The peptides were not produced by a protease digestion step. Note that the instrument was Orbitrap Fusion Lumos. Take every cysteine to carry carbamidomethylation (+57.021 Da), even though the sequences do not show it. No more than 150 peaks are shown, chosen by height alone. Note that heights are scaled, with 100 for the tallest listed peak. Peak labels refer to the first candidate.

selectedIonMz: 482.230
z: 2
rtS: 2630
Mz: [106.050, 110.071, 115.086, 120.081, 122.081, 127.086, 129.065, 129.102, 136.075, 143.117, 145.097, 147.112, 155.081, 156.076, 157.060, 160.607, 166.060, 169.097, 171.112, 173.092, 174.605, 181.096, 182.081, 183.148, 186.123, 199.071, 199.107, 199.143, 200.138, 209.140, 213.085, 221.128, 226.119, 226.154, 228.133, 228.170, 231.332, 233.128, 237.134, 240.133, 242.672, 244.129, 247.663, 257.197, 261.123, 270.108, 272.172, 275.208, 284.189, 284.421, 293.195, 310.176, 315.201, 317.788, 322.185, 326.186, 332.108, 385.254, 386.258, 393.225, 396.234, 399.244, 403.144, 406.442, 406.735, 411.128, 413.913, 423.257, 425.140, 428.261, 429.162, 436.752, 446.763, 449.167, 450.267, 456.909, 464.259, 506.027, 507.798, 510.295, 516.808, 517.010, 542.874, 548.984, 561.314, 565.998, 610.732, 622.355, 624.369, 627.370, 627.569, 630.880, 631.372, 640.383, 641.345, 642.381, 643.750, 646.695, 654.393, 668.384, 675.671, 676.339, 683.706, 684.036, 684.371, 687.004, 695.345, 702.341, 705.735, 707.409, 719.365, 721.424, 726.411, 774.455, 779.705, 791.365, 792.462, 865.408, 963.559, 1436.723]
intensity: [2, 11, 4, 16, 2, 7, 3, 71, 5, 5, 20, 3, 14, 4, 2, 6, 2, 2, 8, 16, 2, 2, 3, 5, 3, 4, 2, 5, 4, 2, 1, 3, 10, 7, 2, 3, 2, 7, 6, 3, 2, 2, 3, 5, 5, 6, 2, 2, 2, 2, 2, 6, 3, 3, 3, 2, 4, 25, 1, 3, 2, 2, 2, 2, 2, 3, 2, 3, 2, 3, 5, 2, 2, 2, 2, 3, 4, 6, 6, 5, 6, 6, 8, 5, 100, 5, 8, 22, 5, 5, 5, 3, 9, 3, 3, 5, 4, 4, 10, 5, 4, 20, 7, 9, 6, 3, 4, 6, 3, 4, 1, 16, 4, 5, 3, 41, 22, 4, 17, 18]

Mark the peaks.
y2 +RF = 322.185; y3 +A = 393.225; y4 +A = 464.259; y5 +P = 561.314; y6 +D = 676.339; y7 +D = 791.365; b2 +AT = 173.092; b4 +DD = 403.144; b2-H2O = 155.081; b3-H2O = 270.108; a2 = 145.097; internal PAA = 240.133; internal TDD = 332.108; internal PAAR = 396.234; internal TDDP = 429.162; immonium F = 120.081

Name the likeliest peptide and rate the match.
ATDDPAARF (very strong, 99%)
Another precursor seems to contribute: ATAVAQLYK (2+, m/z 482.78): y1 = 147.112; b3 = 244.129; y2 = 310.176; y3 = 423.257; y5 = 622.355; y6 = 721.424; y7 = 792.462